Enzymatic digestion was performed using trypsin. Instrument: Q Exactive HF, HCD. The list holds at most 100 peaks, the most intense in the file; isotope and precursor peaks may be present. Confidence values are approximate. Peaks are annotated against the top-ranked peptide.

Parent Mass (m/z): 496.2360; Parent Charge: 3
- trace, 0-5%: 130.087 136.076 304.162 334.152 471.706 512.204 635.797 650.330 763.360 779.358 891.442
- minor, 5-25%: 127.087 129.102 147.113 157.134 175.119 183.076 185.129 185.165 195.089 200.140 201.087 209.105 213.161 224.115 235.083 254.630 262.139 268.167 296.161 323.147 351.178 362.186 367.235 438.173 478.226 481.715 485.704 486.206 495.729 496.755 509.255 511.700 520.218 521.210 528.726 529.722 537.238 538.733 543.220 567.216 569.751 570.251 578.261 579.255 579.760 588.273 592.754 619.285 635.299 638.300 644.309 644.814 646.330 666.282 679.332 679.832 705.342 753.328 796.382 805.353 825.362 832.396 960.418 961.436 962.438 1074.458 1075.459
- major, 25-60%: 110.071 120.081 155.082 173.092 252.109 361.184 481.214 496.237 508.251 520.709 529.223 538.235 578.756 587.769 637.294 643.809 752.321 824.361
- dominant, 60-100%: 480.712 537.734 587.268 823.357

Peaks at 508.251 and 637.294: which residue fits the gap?
gap=129.043; residue=glutamate (E); residue mass=129.043

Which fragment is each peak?
175.119  y1 +R
304.162  y2 +E
361.184  y3 +G
508.251  y4 +F
254.630  y4++
637.294  y5 +E
752.321  y6 +D
823.357  y7 +A
960.418  y8 +H
480.712  y8++
1074.458  y9 +N
537.734  y9++
587.268  y10++ +V
643.809  y11++ +L
679.332  y12++ +A
201.087  b2 +EA
619.285  y5-H2O
805.353  y7-H2O
471.706  y8-H2O++
528.726  y9-H2O++
529.223  y9-NH3++
578.261  y10-H2O++
578.756  y10-NH3++
635.299  y11-NH3++
183.076  b2-H2O
296.161  b3-H2O
646.330  b6-H2O
832.396  b8-H2O
961.436  b9-H2O
173.092  a2
496.237  p+++
157.134  internal AL-CO
185.129  internal AL
185.165  internal LV-CO
209.105  internal HA
213.161  internal LV
224.115  internal NH-CO
252.109  internal NH
323.147  internal NHA
351.178  internal VNH
438.173  internal NHAD
110.071  H immonium
120.081  F immonium
362.186  y3 iso1
481.214  y8++ iso1
481.715  y8++ iso2
509.255  y4 iso1
529.722  y9-NH3++ iso1
538.235  y9++ iso1
538.733  y9++ iso2
579.255  y10-NH3++ iso1
579.760  y10-NH3++ iso2
587.769  y10++ iso1
588.273  y10++ iso2
635.797  y11-NH3++ iso1
638.300  y5 iso1
644.309  y11++ iso1
644.814  y11++ iso2
679.832  y12++ iso1
753.328  y6 iso1
824.361  y7 iso1
825.362  y7 iso2
962.438  b9-H2O iso1
1075.459  y9 iso1

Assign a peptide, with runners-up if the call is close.
EALVNHADEFGER, very high, 99%

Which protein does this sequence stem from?
Putative cytochrome P450 2K4-like (SMAX5B_000077, A0A2U9CUV9), residues 78 to 90; number of other genes with the same peptide: 2.